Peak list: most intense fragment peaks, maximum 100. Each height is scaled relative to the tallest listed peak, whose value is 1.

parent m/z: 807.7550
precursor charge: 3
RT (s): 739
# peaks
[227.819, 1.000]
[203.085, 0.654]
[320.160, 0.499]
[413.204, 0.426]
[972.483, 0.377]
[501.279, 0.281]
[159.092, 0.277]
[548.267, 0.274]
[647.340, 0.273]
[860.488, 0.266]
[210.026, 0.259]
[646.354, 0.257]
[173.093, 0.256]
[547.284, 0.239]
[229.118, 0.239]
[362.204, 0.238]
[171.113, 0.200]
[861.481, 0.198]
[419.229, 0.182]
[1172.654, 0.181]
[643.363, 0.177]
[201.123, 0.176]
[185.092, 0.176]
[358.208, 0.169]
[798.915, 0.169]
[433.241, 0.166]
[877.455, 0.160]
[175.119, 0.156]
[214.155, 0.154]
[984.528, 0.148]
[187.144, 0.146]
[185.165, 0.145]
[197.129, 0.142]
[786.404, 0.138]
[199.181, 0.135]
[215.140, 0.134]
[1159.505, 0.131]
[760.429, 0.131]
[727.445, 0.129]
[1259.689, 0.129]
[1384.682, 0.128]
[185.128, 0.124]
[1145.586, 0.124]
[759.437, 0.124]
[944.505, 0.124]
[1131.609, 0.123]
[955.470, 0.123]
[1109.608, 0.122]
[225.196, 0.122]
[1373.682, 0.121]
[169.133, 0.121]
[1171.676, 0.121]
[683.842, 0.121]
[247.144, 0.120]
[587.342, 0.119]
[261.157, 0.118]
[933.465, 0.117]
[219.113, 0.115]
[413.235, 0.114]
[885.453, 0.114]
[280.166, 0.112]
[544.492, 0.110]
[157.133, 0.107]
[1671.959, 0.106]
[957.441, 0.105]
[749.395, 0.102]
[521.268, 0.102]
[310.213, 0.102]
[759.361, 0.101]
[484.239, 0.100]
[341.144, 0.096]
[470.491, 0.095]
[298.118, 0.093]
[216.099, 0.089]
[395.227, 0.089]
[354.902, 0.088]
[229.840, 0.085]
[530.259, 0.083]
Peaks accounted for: 261.16 y3 | 362.20 y4 | 433.24 y5 | 547.28 y6 | 646.35 y7 | 759.44 y8 | 860.49 y9 | 1171.68 y12 | 173.09 b2 | 320.16 b3 | 419.23 b4 | 647.34 b6 | 933.47 b9 | 530.26 y6-NH3 | 216.10 int. TGG
Peptide matches: {"TAFVLDTANTESPTLTLVNATGGK": "99%"}
Modified residues: none
Molecular formula: C105H173N27O38
Calculated monoisotopic mass: 2420.2435 Da
Cleavages seen: 13 of 23
Precursor neutral mass: 2420.243 Da
Residues the ladder does not order: T1-A2, L5-D6, T7-N9, T10-S12, P13-L15, G22-K24

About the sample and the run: Enzymatic digestion was performed using trypsin. What were the spectra measured on? Orbitrap Exploris 240.